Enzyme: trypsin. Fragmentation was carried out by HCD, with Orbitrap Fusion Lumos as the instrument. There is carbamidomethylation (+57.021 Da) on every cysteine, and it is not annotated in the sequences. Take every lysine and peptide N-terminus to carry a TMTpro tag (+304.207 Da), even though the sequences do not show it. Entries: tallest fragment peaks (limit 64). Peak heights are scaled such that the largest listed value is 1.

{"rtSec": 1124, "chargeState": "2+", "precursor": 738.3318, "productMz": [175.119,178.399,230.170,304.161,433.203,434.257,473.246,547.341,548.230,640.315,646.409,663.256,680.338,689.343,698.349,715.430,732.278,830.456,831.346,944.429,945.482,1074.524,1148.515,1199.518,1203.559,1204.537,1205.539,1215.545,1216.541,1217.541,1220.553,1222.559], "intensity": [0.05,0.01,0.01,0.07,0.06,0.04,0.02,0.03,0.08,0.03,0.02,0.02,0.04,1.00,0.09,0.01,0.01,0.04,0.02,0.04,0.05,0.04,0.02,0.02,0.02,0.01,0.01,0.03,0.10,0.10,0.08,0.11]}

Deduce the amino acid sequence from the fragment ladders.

Precursor m/z 738.3318 at 2+ works out to 1474.649 Da neutral mass.

y series from the C-terminal end, starting value H2O + H+ (19.018):
y1 175.119: +156.101 = R
y2 304.161: +129.042 = E
y3 433.203: +129.042 = E
y4 548.230: +115.027 = D
y5 663.256: +115.026 = D
Gap from the last y ion to MH+: 812.40 = a gap, left open

b ions, from the N-terminus, starting at a proton (1.007):
b1 434.257: +433.250 = E with the terminal +304.21
b2 547.341: +113.084 = L/I
b3 646.409: +99.068 = V

Joining the ladders at b 646.409 and y 663.256: 167.00 = S(+79.97)

The peptide comes out as ELVS[Phospho]DDEER, calculated mass 1474.651 Da. Note that the steps do not separate L from I.

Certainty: 99%
Fragment matches:
| m/z | ion |
|---|---|
| 175.119 | y1 |
| 304.161 | y2 |
| 433.203 | y3 |
| 548.230 | y4 |
| 663.256 | y5 |
| 434.257 | b1 |
| 547.341 | b2 |
| 646.409 | b3 |
| 732.278 | y6-H3PO4 |
| 831.346 | y7-H3PO4 |
| 944.429 | y8-H3PO4 |
| 715.430 | b4-H3PO4 |
| 830.456 | b5-H3PO4 |
| 945.482 | b6-H3PO4 |
| 1074.524 | b7-H3PO4 |
| 1203.559 | b8-H3PO4 |
| 689.343 | precursor-H3PO4(2+) |